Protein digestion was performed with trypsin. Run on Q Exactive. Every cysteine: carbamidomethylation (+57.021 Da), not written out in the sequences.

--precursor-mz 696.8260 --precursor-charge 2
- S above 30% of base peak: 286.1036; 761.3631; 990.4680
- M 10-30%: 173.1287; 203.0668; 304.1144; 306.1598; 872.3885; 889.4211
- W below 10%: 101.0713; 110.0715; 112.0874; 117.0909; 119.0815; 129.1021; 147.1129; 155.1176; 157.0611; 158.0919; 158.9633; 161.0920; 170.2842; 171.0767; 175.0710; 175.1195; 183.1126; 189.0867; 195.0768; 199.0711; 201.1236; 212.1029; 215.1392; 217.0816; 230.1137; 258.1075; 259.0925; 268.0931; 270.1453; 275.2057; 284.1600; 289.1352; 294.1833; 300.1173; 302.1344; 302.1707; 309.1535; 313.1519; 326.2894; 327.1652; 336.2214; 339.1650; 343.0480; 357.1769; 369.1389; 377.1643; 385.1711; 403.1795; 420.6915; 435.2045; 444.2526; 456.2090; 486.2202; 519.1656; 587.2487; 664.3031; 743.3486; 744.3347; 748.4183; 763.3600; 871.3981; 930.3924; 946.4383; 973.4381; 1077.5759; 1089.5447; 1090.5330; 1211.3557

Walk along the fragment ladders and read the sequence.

Taking the precursor at m/z 696.8260 with its charge of 2+, we get a neutral mass of 1391.637 Da.

Beginning at water plus a proton (19.018), read the y ions from the C-terminus:
y1 175.1195: +156.1017 = R
y2 306.1598: +131.0403 = M
y3 435.2045: +129.0447 = E
y5 664.3031: +229.0986 = a gap that may be Q + T (this step gives no order)
y6 761.3631: +97.0600 = P
y7 889.4211: +128.0580 = Q
y8 990.4680: +101.0469 = T
y9 1089.5447: +99.0767 = V
Last y -> MH+ (whole peptide): 303.10 = a gap that this step does not resolve

b ladder, starting at 1.007 for a proton, read from the N-terminus:
b2 203.0668: +202.0595 = a gap that may be A + M, or D + S (this step gives no order)
b3 304.1144: +101.0476 = T
b4 403.1795: +99.0651 = V

These steps get as far as [gap 202.0595]TVTQP[gap 229.0986]EMR, leaving the gaps open.

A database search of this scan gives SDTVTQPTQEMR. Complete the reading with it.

The gap of 202.0595 is SD, calculated 202.059.
The gap of 229.0986 is TQ, calculated 229.106.
Peptide mass: 1391.635 Da (calculated).

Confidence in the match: almost certain
Peak annotations: y6 (761.36) | y8 (990.47) | b3-H2O (286.10) | b3 (304.11) | y7 (889.42) | b2 (203.07) | int. TV-CO (173.13) | y2 (306.16) | y7-NH3 (872.39) | y1 (175.12) | int. TQ (230.11) | b4-H2O (385.17) | int. PTQE (456.21) | int. TV (201.12) | int. QE (258.11) | y6-NH3 (744.33) | int. DT (217.08) | int. DT-H2O (199.07) | a2 (175.07) | int. DT-CO (189.09) | imm Q (101.07) | b5-H2O (486.22) | y5 (664.30) | int. TQP-H2O (309.15) | y8-NH3 (973.44) | int. TQ-H2O (212.10) | y3 (435.20) | int. TVT-H2O (284.16) | b4 (403.18) | y9 (1089.54) | int. TVT (302.17) | int. TV-H2O (183.11) | int. PTQEM (587.25) | int. TQP (327.17) | y1-NH3 (158.09) | y6-H2O (743.35) | imm R-NH3 (112.09) | y2-NH3 (289.14)